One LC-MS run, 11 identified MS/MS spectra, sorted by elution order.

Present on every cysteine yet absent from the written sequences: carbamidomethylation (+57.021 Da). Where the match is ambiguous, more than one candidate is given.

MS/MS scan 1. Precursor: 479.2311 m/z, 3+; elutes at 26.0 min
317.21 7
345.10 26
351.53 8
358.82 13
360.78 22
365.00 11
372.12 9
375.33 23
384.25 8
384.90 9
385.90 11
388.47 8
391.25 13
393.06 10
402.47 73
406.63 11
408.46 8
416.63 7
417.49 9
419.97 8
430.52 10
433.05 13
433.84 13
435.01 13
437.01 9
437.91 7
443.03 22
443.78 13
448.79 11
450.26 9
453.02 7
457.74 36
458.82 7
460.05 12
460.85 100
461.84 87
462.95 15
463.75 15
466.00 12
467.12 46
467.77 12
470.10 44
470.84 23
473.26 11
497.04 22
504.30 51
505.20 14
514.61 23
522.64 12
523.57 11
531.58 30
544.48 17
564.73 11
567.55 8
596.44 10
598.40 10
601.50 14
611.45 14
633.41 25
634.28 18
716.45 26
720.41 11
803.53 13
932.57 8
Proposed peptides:
1. AYRPDLSEEEAR	98%
Calculated monoisotopic mass: 1434.6739 Da; Bond coverage: 7 of 11; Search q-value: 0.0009
Fragment matches: y3 = 375.33 | y4 = 504.30 | y5 = 633.41 | y5^2 = 317.21 | y6 = 720.41 | y6^2 = 360.78 | y7^2 = 417.49 | y10^2 = 601.50 | b3 = 391.25 | b6 = 716.45 | b6^2 = 358.82 | b7 = 803.53 | b7^2 = 402.47 | b8 = 932.57 | b8^2 = 467.12 | b9^2 = 531.58 | y7-H2O^2 = 408.46 | b8-H2O^2 = 457.74 | y4 13C = 505.20

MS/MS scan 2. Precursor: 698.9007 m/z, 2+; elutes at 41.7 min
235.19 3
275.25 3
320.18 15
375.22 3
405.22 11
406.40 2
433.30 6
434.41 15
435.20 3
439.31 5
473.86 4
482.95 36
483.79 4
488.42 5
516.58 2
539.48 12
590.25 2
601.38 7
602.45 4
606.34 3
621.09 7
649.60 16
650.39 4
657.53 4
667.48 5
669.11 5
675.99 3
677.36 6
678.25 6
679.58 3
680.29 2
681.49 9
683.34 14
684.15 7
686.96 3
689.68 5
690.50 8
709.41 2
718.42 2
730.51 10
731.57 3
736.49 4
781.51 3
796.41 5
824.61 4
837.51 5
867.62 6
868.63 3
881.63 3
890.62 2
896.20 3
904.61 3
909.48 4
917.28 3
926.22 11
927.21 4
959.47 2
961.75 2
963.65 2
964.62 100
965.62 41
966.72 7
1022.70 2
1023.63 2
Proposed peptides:
1. VGYLPHEIIVTR	99%
Calculated monoisotopic mass: 1395.7874 Da; Bond coverage: 8 of 11; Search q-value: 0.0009
Fragment matches: y3 = 375.22 | y4 = 488.42 | y5 = 601.38 | y6 = 730.51 | y7 = 867.62 | y7^2 = 434.41 | y8 = 964.62 | y8^2 = 482.95 | y9^2 = 539.48 | y11^2 = 649.60 | b3 = 320.18 | b4 = 433.30 | b6 = 667.48 | b7 = 796.41 | b8 = 909.48 | b9 = 1022.70 | a4 = 405.22 | y6 13C = 731.57 | y7 13C = 868.63 | y8 13C = 965.62

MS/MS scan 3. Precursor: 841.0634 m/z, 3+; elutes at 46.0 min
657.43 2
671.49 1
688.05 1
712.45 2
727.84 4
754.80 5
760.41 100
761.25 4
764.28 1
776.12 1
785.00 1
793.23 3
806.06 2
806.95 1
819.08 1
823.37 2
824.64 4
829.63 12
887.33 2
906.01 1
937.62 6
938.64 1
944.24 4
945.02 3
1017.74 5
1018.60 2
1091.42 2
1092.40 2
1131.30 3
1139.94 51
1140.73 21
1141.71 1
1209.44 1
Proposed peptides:
1. NEPFFNDNQQHNVIIEYSQGK	90%
Calculated monoisotopic mass: 2520.1670 Da; Bond coverage: 7 of 20; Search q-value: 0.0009
Fragment matches: y7 = 824.64 | y8 = 937.62 | y14^2 = 829.63 | y16^2 = 944.24 | y17^2 = 1017.74 | y18^2 = 1091.42 | y18^3 = 727.84 | y19^2 = 1139.94 | y19^3 = 760.41 | y8 13C = 938.64

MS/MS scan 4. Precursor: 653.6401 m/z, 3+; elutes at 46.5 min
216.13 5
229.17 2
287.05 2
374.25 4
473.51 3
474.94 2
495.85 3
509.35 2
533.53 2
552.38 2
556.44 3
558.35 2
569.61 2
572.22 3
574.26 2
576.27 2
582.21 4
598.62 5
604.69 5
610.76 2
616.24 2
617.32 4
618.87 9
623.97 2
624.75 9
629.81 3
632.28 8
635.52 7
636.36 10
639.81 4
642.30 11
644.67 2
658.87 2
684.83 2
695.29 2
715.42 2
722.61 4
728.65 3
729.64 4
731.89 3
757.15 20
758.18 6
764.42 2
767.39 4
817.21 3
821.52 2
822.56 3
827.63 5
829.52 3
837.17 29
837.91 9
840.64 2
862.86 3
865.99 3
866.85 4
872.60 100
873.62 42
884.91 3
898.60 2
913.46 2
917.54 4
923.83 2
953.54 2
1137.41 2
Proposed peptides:
1. SQACGSVADGELEVMLHR	90%
Calculated monoisotopic mass: 1957.8986 Da; Bond coverage: 7 of 17; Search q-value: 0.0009
Fragment matches: y4 = 556.44 | y11^2 = 635.52 | y13^2 = 728.65 | y14^2 = 757.15 | y15^2 = 837.17 | y16^2 = 872.60 | y17^3 = 624.75 | b2 = 216.13 | b3 = 287.05 | y6-NH3 = 767.39 | y17-H2O^3 = 618.87 | b6-NH3 = 574.26

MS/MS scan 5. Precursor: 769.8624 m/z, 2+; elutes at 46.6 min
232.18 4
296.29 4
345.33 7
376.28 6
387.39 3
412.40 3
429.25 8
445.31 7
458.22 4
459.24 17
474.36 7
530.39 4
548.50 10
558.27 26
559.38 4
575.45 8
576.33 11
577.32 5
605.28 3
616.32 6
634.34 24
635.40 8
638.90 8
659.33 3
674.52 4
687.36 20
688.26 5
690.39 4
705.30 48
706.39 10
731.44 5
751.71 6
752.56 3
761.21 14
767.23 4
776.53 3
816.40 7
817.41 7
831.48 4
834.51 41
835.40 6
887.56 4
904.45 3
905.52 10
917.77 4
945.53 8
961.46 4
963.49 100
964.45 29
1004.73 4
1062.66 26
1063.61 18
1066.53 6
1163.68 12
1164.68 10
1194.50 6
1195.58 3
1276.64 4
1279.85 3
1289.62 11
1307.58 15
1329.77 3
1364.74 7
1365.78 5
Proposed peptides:
1. FDLTVEEACELGR	99%
Calculated monoisotopic mass: 1537.7083 Da; Bond coverage: 11 of 12; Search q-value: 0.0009
Fragment matches: y2 = 232.18 | y3 = 345.33 | y4 = 474.36 | y5 = 634.34 | y6 = 705.30 | y7 = 834.51 | y8 = 963.49 | y9 = 1062.66 | y10 = 1163.68 | y11 = 1276.64 | y11^2 = 638.90 | b3 = 376.28 | b5 = 576.33 | b8 = 905.52 | b10 = 1194.50 | b11 = 1307.58 | b12 = 1364.74 | y5-H2O = 616.32 | y8-H2O = 945.53 | b4-H2O = 459.24 | b5-H2O = 558.27 | b8-H2O = 887.56 | b11-H2O = 1289.62 | a5 = 548.50 | b6-H2O or y6-H2O = 687.36 | precursor-H2O^2 = 761.21 | b5-H2O 13C = 559.38 | b5 13C = 577.32 | y5 13C = 635.40 | y6 13C = 706.39 | y7 13C = 835.40 | y8 13C = 964.45 | y9 13C = 1063.61 | y10 13C = 1164.68 | b10 13C = 1195.58 | b12 13C = 1365.78

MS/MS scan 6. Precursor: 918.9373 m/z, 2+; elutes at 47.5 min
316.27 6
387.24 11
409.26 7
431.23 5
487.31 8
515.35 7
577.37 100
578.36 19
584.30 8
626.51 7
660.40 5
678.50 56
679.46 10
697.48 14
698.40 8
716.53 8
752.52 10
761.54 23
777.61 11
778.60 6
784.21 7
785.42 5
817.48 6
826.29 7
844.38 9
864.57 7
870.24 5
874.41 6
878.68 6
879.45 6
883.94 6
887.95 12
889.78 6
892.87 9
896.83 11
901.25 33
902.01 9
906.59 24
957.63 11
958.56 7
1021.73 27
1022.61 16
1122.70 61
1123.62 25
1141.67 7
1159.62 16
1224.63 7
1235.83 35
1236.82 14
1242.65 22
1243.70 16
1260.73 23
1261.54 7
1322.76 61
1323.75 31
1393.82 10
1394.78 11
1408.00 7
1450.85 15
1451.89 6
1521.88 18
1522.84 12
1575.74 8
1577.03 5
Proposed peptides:
1. WEAGASLTDEVTPAFDK	99%
Calculated monoisotopic mass: 1835.8578 Da; Bond coverage: 14 of 16; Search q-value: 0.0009
Fragment matches: y3 = 409.26 | y5 = 577.37 | y6 = 678.50 | y7 = 777.61 | y8 = 906.59 | y9 = 1021.73 | y10 = 1122.70 | y11 = 1235.83 | y12 = 1322.76 | y13 = 1393.82 | y14 = 1450.85 | y15 = 1521.88 | y15^2 = 761.54 | y16^2 = 826.29 | b2 = 316.27 | b3 = 387.24 | b5 = 515.35 | b11 = 1159.62 | b12 = 1260.73 | b15 = 1575.74 | y6-H2O = 660.40 | y15-H2O^2 = 752.52 | b6-H2O = 584.30 | b7-H2O = 697.48 | b11-H2O = 1141.67 | b12-H2O = 1242.65 | a5 = 487.31 | y5 13C = 578.36 | y6 13C = 679.46 | b7-H2O 13C = 698.40 | y7 13C = 778.60 | y9 13C = 1022.61 | y10 13C = 1123.62 | y11 13C = 1236.82 | b12-H2O 13C = 1243.70 | b12 13C = 1261.54 | y12 13C = 1323.75 | y14 13C = 1451.89 | y15 13C = 1522.84

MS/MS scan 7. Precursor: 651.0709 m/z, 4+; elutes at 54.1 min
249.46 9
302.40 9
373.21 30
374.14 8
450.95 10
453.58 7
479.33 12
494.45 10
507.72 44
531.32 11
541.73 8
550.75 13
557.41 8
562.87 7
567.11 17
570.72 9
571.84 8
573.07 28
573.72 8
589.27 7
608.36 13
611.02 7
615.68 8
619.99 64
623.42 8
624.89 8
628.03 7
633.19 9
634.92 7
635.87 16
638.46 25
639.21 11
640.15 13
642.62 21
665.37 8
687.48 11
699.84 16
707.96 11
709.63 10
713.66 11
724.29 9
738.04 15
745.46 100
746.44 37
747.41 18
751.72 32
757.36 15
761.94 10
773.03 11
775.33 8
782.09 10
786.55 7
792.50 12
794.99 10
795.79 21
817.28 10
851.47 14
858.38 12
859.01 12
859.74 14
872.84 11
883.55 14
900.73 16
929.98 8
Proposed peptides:
1. AECAVGVAAAISSCGGPANIPCIISR	90%
Calculated monoisotopic mass: 2600.2509 Da; Bond coverage: 9 of 25; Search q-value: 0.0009
Fragment matches: y6 = 745.46 | y6^2 = 373.21 | y7 = 858.38 | y12^2 = 628.03 | y13^2 = 707.96 | y14^2 = 751.72 | y15^2 = 794.99 | y16^2 = 851.47 | b5 = 531.32 | b7 = 687.48 | y6 13C = 746.44

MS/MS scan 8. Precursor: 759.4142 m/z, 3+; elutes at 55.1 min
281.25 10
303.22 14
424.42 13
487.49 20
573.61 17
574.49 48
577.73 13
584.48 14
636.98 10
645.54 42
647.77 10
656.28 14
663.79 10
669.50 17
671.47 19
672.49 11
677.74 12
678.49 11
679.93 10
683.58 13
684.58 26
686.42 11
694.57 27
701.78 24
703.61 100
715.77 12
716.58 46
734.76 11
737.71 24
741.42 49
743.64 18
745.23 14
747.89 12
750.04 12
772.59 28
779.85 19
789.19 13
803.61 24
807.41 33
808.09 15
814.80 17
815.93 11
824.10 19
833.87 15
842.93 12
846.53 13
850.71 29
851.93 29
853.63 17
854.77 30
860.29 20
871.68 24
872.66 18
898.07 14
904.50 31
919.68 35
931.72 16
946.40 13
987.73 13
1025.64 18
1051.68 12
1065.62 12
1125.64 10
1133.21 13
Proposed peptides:
1. VSLSTAAAAVPYLQTSAASALQR	99%
Calculated monoisotopic mass: 2275.2172 Da; Bond coverage: 12 of 22; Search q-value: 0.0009
Fragment matches: y2 = 303.22 | y4 = 487.49 | y5 = 574.49 | y6 = 645.54 | y7 = 716.58 | y8 = 803.61 | y9 = 904.50 | y11^2 = 573.61 | y13^2 = 703.61 | y16^2 = 824.10 | b9 = 772.59 | b10 = 871.68 | b15^2 = 737.71 | b21^2 = 987.73 | b22^2 = 1051.68 | b10-H2O = 853.63

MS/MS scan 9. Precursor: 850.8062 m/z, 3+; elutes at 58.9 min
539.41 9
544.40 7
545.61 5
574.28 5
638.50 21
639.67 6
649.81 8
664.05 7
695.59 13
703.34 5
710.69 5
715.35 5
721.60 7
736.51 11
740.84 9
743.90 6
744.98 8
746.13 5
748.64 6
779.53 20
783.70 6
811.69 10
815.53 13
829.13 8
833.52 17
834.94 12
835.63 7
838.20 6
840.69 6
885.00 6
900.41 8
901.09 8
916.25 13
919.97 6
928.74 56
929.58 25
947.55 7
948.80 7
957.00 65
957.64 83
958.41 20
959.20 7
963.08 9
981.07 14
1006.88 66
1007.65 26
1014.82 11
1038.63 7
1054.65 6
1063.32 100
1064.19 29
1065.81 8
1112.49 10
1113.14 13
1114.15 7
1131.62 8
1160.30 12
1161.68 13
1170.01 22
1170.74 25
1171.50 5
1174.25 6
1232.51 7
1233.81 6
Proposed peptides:
1. VLNVLVGGIQAGLAHTGAGDIATFQK	99%
Calculated monoisotopic mass: 2549.3966 Da; Bond coverage: 8 of 25; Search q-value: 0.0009
Fragment matches: y16^2 = 779.53 | y19^2 = 928.74 | y20^2 = 957.00 | y21^2 = 1006.88 | y22^2 = 1063.32 | y23^2 = 1112.49 | y24^2 = 1170.01 | b5 = 539.41 | b6 = 638.50 | b7 = 695.59 | b22^2 = 1014.82 | b6 13C = 639.67

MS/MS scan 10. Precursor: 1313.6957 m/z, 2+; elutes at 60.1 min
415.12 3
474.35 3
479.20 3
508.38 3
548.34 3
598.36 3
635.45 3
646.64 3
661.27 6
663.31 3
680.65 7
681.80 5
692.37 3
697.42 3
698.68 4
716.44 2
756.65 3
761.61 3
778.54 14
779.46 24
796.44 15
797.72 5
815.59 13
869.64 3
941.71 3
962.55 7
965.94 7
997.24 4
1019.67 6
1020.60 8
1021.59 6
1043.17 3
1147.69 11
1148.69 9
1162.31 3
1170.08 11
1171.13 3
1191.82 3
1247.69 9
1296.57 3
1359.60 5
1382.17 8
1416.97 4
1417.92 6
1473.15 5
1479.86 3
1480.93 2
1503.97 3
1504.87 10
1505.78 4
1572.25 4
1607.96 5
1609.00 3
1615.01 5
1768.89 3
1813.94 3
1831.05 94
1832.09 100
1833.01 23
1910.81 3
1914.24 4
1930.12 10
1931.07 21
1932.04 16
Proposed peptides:
1. NSSPVLVVPTESGLVQGFVQNDLAR	99%
Calculated monoisotopic mass: 2625.3762 Da; Bond coverage: 12 of 24; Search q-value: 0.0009
Fragment matches: y4 = 474.35 | y6 = 716.44 | y7 = 815.59 | y8 = 962.55 | y9 = 1019.67 | y10 = 1147.69 | y13 = 1416.97 | y14 = 1503.97 | y17 = 1831.05 | y18 = 1930.12 | y22^2 = 1170.08 | b6 = 598.36 | b7 = 697.42 | b8 = 796.44 | b15 = 1479.86 | b16 = 1607.96 | y15-H2O = 1615.01 | y17-NH3 = 1813.94 | y24-H2O^2 = 1247.69 | b8-H2O = 778.54 | b8-NH3 = 779.46 | y10 13C = 1148.69 | b15 13C = 1480.93 | b16 13C = 1609.00 | y17 13C = 1832.09

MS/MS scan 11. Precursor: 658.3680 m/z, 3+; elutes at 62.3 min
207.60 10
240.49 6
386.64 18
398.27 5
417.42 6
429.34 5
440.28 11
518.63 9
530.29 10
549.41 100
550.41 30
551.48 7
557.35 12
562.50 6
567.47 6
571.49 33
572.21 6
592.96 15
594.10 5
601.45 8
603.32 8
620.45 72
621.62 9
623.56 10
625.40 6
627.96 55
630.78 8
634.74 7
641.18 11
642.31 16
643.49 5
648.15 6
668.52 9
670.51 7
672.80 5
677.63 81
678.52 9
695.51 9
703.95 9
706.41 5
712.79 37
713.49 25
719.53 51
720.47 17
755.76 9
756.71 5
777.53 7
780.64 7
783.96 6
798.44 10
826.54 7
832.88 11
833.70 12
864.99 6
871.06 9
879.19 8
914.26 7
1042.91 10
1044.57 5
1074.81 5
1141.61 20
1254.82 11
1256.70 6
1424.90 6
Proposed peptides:
1. TELAQVLATDVLVAYPAAK	98%
Calculated monoisotopic mass: 1972.0881 Da; Bond coverage: 8 of 18; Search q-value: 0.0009
Fragment matches: y5 = 549.41 | y6 = 620.45 | y7 = 719.53 | b6 = 642.31 | b7 = 755.76 | b8 = 826.54 | b11 = 1141.61 | b11^2 = 571.49 | b12 = 1254.82 | b12^2 = 627.96 | b13^2 = 677.63 | b14 = 1424.90 | b14^2 = 712.79 | b18^2 = 914.26 | b6-NH3 = 625.40 | b11-H2O^2 = 562.50 | b13-H2O^2 = 668.52 | b14-H2O^2 = 703.95 | y5 13C = 550.41 | y6 13C = 621.62 | b6 13C = 643.49 | y7 13C = 720.47 | b7 13C = 756.71

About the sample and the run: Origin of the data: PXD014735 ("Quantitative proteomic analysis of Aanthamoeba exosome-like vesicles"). The sample was obtained from Acanthamoeba castellanii. Enzymatic digestion was performed using trypsin. Acquisition details: instrument LTQ Orbitrap, fragmentation CID. Expect fragment mass errors of up to 0.5 m/z.